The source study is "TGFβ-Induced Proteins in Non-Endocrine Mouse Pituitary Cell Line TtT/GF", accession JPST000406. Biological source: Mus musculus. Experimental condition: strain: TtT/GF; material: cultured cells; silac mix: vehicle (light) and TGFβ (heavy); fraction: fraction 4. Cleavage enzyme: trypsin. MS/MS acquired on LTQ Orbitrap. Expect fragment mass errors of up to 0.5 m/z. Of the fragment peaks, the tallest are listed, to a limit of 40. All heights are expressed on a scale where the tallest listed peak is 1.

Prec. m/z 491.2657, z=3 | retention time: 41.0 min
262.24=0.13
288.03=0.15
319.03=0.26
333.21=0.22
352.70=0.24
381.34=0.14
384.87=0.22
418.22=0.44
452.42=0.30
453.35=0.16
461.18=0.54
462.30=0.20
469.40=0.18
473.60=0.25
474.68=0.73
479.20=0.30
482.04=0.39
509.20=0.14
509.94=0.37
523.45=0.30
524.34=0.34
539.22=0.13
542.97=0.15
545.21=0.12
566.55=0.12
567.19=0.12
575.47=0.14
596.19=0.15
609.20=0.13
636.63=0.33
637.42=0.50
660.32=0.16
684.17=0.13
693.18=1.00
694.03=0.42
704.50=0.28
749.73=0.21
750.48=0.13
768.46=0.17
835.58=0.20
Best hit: VR[+6.0201]PSEEMIELEK[+6.0201] (prob. 99%)
Mods: a heavy SILAC label on R2 and a heavy SILAC label on K12; Formula: C50[13C]12H106N16O22S; Calculated mass: 1470.7791 Da; Cleavages seen: 8 of 11; Organism: Mus musculus; Observed mass: 1470.775 Da; Stretches of unproven order: V1-R2, P3-E5
Fragment annotation:
- 262.24: b2
- 352.70: b6^2
- 384.87: y6^2
- 418.22: b7^2
- 474.68: b8^2
- 524.34: y4
- 539.22: b9^2
- 575.47: b5
- 596.19: b10^2
- 637.42: y5
- 660.32: b11^2
- 704.50: b6
- 768.46: y6
- 835.58: b7